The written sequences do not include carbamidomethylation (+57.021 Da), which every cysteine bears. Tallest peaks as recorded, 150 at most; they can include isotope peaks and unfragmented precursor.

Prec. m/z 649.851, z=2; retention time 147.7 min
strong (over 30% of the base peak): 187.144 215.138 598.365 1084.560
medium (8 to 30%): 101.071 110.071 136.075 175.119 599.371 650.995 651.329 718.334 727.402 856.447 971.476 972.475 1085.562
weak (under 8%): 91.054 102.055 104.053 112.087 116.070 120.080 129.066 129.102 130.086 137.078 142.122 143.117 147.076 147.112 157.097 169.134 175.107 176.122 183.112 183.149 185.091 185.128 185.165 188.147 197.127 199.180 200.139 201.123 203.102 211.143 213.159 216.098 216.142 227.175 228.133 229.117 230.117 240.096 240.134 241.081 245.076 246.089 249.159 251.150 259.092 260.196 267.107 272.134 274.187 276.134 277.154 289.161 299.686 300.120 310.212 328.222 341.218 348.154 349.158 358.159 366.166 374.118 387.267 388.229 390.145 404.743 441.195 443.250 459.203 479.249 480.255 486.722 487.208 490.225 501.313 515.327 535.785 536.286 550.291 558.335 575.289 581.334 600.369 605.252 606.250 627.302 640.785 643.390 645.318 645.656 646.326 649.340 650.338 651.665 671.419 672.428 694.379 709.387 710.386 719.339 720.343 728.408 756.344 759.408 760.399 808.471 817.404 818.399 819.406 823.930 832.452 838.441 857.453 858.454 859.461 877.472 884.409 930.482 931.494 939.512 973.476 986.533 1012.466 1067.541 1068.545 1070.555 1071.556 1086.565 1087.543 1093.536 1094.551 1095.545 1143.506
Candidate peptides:
* TILDEEPIVNR, probability 0.99
Molecular formula: C56H95N15O20
Calculated monoisotopic mass: 1297.6878 Da
Intensity explained: 60%
Bond coverage: 9 of 10
Protein: U4/U6.U5 tri-snRNP-associated protein 1 (SART1, O43290)
Taxon: Homo sapiens
Annotation:
175.119 y1
289.161 y2
388.229 y3
501.313 y4
598.365 y5
299.686 y5++
727.402 y6
856.447 y7
971.476 y8
1084.560 y9
215.138 b2
328.222 b3
443.250 b4
272.134 y2-NH3
581.334 y5-NH3
710.386 y6-NH3
838.441 y7-H2O
1067.541 y9-NH3
197.127 b2-H2O
310.212 b3-H2O
187.144 a2
183.149 int. PI-CO
185.165 int. IV-CO
199.180 int. IL-CO
201.123 int. LD-CO
211.143 int. PI
213.159 int. IV
227.175 int. IL
229.117 int. LD
241.081 int. EE-H2O
245.076 int. DE
259.092 int. EE
358.159 int. LDE
374.118 int. DEE
102.055 imm. E
112.087 imm. R-NH3
176.122 y1 isotope
188.147 a2 isotope
216.142 b2 isotope
599.371 y5 isotope
600.369 y5 2nd isotope
728.408 y6 isotope
857.453 y7 isotope
858.454 y7 2nd isotope
972.475 y8 isotope
973.476 y8 2nd isotope
1068.545 y9-NH3 isotope
1085.562 y9 isotope
1086.565 y9 2nd isotope

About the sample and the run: Taxon: Homo sapiens. Conditions of this sample: strain: K562; treatment: none (nuclear proteome); extract: nuclear extract, FASP digest; method: label-free, SAX fractionation; fraction: SAX pH 11. The method of fragmentation was HCD.